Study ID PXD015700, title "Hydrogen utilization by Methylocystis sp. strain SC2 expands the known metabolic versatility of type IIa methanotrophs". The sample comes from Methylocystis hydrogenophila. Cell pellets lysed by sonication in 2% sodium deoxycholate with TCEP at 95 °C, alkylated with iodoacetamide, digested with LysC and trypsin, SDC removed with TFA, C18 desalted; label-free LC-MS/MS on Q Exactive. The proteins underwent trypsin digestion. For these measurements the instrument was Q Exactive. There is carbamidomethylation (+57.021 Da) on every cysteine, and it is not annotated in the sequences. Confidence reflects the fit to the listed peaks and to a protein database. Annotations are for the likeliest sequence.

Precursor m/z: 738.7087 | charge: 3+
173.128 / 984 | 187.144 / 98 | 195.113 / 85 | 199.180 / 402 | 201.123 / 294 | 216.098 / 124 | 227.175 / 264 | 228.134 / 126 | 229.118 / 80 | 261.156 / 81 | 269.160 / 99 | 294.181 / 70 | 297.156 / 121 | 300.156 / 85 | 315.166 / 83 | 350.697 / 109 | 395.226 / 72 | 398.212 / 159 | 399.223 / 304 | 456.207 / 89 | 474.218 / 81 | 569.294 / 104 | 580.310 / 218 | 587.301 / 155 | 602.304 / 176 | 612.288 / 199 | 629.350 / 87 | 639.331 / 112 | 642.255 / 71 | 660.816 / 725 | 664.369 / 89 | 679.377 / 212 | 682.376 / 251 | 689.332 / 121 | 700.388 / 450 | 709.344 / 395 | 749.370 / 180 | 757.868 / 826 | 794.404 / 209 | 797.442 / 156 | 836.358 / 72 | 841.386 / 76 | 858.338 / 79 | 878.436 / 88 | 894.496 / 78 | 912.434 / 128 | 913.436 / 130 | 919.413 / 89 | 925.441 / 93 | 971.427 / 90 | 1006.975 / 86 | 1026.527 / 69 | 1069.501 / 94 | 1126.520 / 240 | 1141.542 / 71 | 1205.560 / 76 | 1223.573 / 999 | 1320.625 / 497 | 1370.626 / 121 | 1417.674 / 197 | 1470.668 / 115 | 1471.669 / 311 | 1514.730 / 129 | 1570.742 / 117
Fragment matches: [(294.181, "y(2)"), (395.226, "y(3)"), (580.310, "y(5)"), (679.377, "y(6)"), (794.404, "y(7)"), (925.441, "y(8)"), (1069.501, "y(10)"), (1126.520, "y(11)"), (1223.573, "y(12)"), (612.288, "y(12)++"), (1320.625, "y(13)"), (660.816, "y(13)++"), (1417.674, "y(14)"), (709.344, "y(14)++"), (1514.730, "y(15)"), (757.868, "y(15)++"), (227.175, "b(2)"), (629.350, "b(6)"), (700.388, "b(7)"), (797.442, "b(8)"), (894.496, "b(9)"), (1205.560, "y(12)-H2O"), (682.376, "b(7)-H2O"), (199.180, "a(2)"), (173.128, "internal-LS-CO"), (195.113, "internal-PP"), (201.123, "internal-LS"), (229.118, "internal-VE"), (300.156, "internal-VEA")]
Call: ILSSVEAPPPPGGSMDVGQTFK
Posterior probability: 99%
Mods: none
Error: +0.2 ppm
Explained intensity: 67%
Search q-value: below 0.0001
Stretches of unproven order: S3-E6, G13-S14, G18-Q19, F21-K22